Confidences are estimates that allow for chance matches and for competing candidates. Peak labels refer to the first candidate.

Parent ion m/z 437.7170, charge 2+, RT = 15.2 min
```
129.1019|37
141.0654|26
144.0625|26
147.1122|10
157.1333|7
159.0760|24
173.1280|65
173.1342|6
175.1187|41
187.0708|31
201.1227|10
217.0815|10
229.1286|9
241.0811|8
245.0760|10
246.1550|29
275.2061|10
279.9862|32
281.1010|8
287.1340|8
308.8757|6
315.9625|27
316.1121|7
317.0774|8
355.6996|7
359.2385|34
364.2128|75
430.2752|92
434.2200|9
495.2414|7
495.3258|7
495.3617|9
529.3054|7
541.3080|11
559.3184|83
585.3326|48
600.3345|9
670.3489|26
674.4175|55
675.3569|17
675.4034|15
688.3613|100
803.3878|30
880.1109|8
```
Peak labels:
m/z 159.0760: a2+
m/z 175.1187: y1+
m/z 187.0708: b2+
m/z 217.0815: internal DE-CO
m/z 229.1286: y2-NH3+
m/z 245.0760: internal DE
m/z 246.1550: y2+
m/z 316.1121: b3+
m/z 359.2385: y3+
m/z 430.2752: y4+
m/z 541.3080: y5-H2O+
m/z 559.3184: y5+
m/z 670.3489: y6-H2O+
m/z 688.3613: y6+
m/z 803.3878: y7+
Peptide: ADEEALAR (confident, 99%)
Monoisotopic mass: 873.4192 Da
Precursor mass error: +0.3 ppm
Bonds covered: 7 of 7
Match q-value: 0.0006
Residues whose order the peaks leave open: none

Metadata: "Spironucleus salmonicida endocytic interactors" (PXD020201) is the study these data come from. Source species: Spironucleus salmonicida. Conditions of this sample: extract: native anti-HA co-immunoprecipitation eluate. Digest: trypsin. The instrument was Orbitrap Fusion Lumos.